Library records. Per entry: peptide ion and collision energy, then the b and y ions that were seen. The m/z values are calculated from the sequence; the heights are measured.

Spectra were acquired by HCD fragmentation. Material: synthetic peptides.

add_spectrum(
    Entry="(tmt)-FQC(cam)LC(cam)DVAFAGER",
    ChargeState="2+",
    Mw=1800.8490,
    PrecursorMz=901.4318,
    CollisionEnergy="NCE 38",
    ms2=[(175.119, 99, "y1"), (304.162, 6, "y2"), (361.183, 16, "y3"), (377.239, 78, "b1"), (432.220, 24, "y4"), (505.297, 50, "b2"), (579.289, 15, "y5"), (650.326, 20, "y6"), (665.328, 38, "b3"), (749.394, 100, "y7"), (778.412, 28, "b4"), (864.421, 12, "y8"), (938.443, 7, "b5"), (1024.452, 13, "y9"), (1053.469, 56, "b6"), (1137.536, 8, "y10"), (1152.538, 14, "b7"), (1223.575, 13, "b8"), (1297.566, 10, "y11"), (1370.643, 3, "b9"), (1425.625, 6, "y12"), (1627.745, 4, "b12")]
)

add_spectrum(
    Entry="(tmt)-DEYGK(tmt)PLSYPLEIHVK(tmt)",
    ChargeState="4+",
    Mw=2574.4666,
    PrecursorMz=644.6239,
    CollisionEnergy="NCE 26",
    ms2=[(306.705, 67, "y3++"), (363.247, 67, "y4++"), (376.276, 67, "y1"), (475.344, 67, "y2"), (612.403, 33, "y3"), (701.051, 67, "b14+++"), (734.073, 33, "b15+++"), (756.411, 67, "b9++"), (926.001, 100, "b12++"), (982.543, 67, "b13++")]
)

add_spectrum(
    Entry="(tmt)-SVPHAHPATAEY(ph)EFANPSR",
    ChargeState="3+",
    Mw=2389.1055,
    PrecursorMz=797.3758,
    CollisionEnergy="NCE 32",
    ms2=[(175.119, 25, "y1"), (325.695, 40, "b4++"), (359.204, 30, "y3"), (361.213, 21, "b5++"), (429.743, 100, "b6++"), (473.247, 15, "y4"), (478.269, 8, "b7++"), (513.788, 24, "b8++"), (544.284, 10, "y5"), (564.312, 14, "b9++"), (599.830, 16, "b10++"), (650.382, 36, "b4"), (664.351, 18, "b11++"), (691.352, 15, "y6"), (721.419, 75, "b5"), (766.825, 53, "y13++"), (820.395, 11, "y7"), (835.354, 15, "y14++"), (850.388, 15, "b13++"), (858.478, 53, "b6"), (923.922, 10, "b14++"), (1016.462, 11, "b16++"), (1063.424, 9, "y8"), (1192.467, 15, "y9"), (1263.504, 18, "y10"), (1364.552, 29, "y11"), (1435.589, 16, "y12"), (1532.642, 63, "y13")]
)

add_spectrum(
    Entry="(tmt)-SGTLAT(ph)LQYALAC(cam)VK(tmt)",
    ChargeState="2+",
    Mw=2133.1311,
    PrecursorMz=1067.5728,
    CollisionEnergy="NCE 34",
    ms2=[(317.202, 16, "b1"), (374.224, 12, "b2"), (376.276, 100, "y1"), (475.271, 38, "b3"), (475.344, 36, "y2"), (588.355, 54, "b4"), (635.375, 56, "y3"), (659.393, 56, "b5"), (706.412, 44, "y4"), (819.496, 38, "y5"), (890.533, 36, "y6"), (1053.596, 47, "y7"), (1081.549, 9, "b8"), (1181.655, 35, "y8"), (1294.739, 30, "y9")]
)

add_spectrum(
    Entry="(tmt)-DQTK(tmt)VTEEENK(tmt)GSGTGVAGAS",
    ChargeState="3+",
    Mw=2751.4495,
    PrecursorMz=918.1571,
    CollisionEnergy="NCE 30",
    ms2=[(106.050, 14, "y1"), (177.087, 29, "y2"), (234.108, 14, "y3"), (305.146, 43, "y4"), (345.197, 79, "b1"), (466.284, 50, "b4++"), (473.256, 14, "b2"), (515.818, 79, "b5++"), (566.342, 64, "b6++"), (574.303, 14, "b3"), (619.305, 14, "y8"), (630.864, 100, "b7++"), (695.385, 93, "b8++"), (759.906, 93, "b9++"), (763.358, 14, "y10"), (816.928, 36, "b10++"), (931.561, 7, "b4"), (995.557, 57, "b11++"), (1024.067, 21, "b12++"), (1030.630, 7, "b5"), (1067.583, 36, "b13++"), (1090.084, 7, "y18++"), (1096.094, 21, "b14++"), (1120.616, 21, "y11"), (1140.608, 7, "y19++"), (1146.618, 43, "b15++"), (1175.129, 50, "b16++"), (1204.637, 29, "y20++"), (1224.663, 57, "b17++"), (1234.659, 21, "y12"), (1260.181, 14, "b18++"), (1288.692, 14, "b19++"), (1363.702, 14, "y13"), (1492.744, 21, "y14"), (1722.834, 7, "y16")]
)

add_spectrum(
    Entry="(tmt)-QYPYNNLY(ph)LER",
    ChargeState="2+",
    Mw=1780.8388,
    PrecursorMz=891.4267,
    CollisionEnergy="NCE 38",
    ms2=[(175.119, 37, "y1"), (304.162, 6, "y2"), (358.229, 100, "b1"), (417.246, 5, "y3"), (521.292, 51, "b2"), (618.345, 2, "b3"), (631.284, 1, "y9++"), (660.275, 5, "y4"), (773.359, 5, "y5"), (781.408, 8, "b4"), (887.402, 5, "y6"), (895.451, 7, "b5"), (1001.445, 4, "y7"), (1009.494, 13, "b6"), (1122.578, 4, "b7"), (1164.509, 6, "y8"), (1261.561, 18, "y9"), (1365.608, 2, "b8"), (1424.625, 5, "y10"), (1607.734, 4, "b10")]
)

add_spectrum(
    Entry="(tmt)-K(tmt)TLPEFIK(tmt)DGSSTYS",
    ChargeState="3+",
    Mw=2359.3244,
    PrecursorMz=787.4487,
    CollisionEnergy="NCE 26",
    ms2=[(106.050, 1, "y1"), (269.113, 19, "y2"), (294.218, 4, "b1++"), (344.742, 11, "b2++"), (370.161, 2, "y3"), (401.284, 100, "b3++"), (449.810, 2, "b4++"), (457.193, 1, "y4"), (514.331, 26, "b5++"), (587.865, 23, "b6++"), (601.246, 2, "y6"), (644.407, 17, "b7++"), (667.346, 2, "y10++"), (688.476, 2, "b2"), (716.273, 3, "y7"), (780.393, 12, "y12++"), (801.560, 13, "b3"), (823.036, 19, "b8++"), (880.550, 14, "b9++"), (909.061, 5, "b10++"), (952.577, 9, "b11++"), (996.093, 10, "b12++"), (1027.655, 2, "b5"), (1046.616, 18, "b13++"), (1073.531, 10, "y8"), (1186.615, 3, "y9"), (1333.684, 4, "y10"), (1559.779, 11, "y12")]
)

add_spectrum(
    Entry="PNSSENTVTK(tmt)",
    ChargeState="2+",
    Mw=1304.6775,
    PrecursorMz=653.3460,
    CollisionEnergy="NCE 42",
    ms2=[(212.103, 56, "b2"), (299.135, 22, "b3"), (376.276, 46, "y1"), (386.167, 4, "b4"), (477.323, 100, "y2"), (515.210, 6, "b5"), (576.392, 38, "y3"), (677.440, 26, "y4"), (791.482, 19, "y5"), (920.525, 6, "y6"), (1007.557, 4, "y7"), (1094.589, 5, "y8")]
)

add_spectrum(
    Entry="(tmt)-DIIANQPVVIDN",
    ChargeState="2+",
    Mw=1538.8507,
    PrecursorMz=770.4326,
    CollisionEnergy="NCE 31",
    ms2=[(133.061, 14, "y1"), (248.088, 33, "y2"), (345.197, 5, "b1"), (361.172, 14, "y3"), (458.281, 15, "b2"), (460.240, 7, "y4"), (571.365, 39, "b3"), (642.402, 29, "b4"), (656.361, 9, "y6"), (884.504, 100, "b6"), (981.557, 2, "b7"), (1080.625, 16, "b8"), (1179.693, 10, "b9")]
)

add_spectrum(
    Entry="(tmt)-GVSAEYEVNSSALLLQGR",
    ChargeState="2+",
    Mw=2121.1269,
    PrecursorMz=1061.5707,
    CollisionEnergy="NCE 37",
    ms2=[(175.119, 30, "y1"), (232.140, 18, "y2"), (287.192, 75, "b1"), (360.199, 22, "y3"), (386.260, 73, "b2"), (473.283, 88, "y4"), (544.329, 47, "b4"), (586.367, 19, "y5"), (673.372, 100, "b5"), (699.451, 12, "y6"), (770.488, 12, "y7"), (836.435, 41, "b6"), (857.520, 17, "y8"), (944.552, 18, "y9"), (965.478, 87, "b7"), (1058.595, 34, "y10"), (1064.546, 35, "b8"), (1157.664, 34, "y11"), (1178.589, 12, "b9"), (1265.621, 6, "b10"), (1286.706, 20, "y12"), (1352.653, 7, "b11"), (1423.690, 6, "b12"), (1449.770, 23, "y13"), (1578.812, 7, "y14"), (1649.849, 7, "y15"), (1736.881, 13, "y16")]
)

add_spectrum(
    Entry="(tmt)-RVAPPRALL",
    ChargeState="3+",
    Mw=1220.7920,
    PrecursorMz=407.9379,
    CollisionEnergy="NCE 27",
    ms2=[(132.102, 90, "y1"), (193.639, 51, "b1++"), (243.174, 17, "b2++"), (245.186, 15, "y2"), (278.692, 71, "b3++"), (327.218, 27, "b4++"), (333.719, 54, "y6++"), (369.237, 7, "y7++"), (375.745, 5, "b5++"), (453.795, 5, "b6++"), (472.324, 5, "y4"), (489.314, 10, "b7++"), (545.856, 5, "b8++"), (569.377, 71, "y5"), (666.430, 100, "y6"), (737.467, 20, "y7"), (836.535, 12, "y8")]
)